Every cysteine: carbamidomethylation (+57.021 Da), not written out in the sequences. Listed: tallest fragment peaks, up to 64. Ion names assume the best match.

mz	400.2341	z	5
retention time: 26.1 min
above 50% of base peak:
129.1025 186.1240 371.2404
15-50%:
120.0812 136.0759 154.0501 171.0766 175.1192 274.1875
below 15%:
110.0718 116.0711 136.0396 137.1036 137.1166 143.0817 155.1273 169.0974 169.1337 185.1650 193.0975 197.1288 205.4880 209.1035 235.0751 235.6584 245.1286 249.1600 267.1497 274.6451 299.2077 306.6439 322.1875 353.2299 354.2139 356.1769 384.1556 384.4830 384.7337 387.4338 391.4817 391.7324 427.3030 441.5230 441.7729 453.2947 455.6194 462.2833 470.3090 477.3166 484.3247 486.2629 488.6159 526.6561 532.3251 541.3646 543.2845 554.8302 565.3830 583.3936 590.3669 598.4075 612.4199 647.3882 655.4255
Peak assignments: 175.12: y1 +R | 274.19: y2 +V | 371.24: y3 +P | 186.12: y3^2+ | 470.31: y4 +V | 235.66: y4^2+ | 598.41: y5 +K | 655.43: y6 +G | 477.32: y9^2+ +GKI | 541.36: y10^2+ +K | 453.29: y12^3+ +YL | 526.66: y14^3+ +GY | 235.08: b2 +SM[Oxidation] | 353.23: y3-H2O | 354.21: y3-NH3 | 171.08: b2-CH4SO | 387.43: precursor-CH4SO^5+ | 169.13: internal VP-CO | 197.13: internal VP | 299.21: internal LKG | 384.16: internal GYY | 427.30: internal LKGK | 136.08: imm(Y)
Top hit: SM[Oxidation]GKGYYLKGKIGKVPVR
Confidence: 99%
Mods: oxidation on M2 | Molecular formula: C91H153N25O23S | Calculated monoisotopic mass: 1996.1292 Da | Backbone bonds with an ion: 11 of 17 | Order not shown by the fragments: S1-M2, G3-K4, G5-Y6, Y7-L8, G10-I12

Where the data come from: The sample analysed here came from Homo sapiens. Experimental condition: strain: HEK293; material: cells; method: SILAC labelling; fraction: 01. Acquired with HCD fragmentation.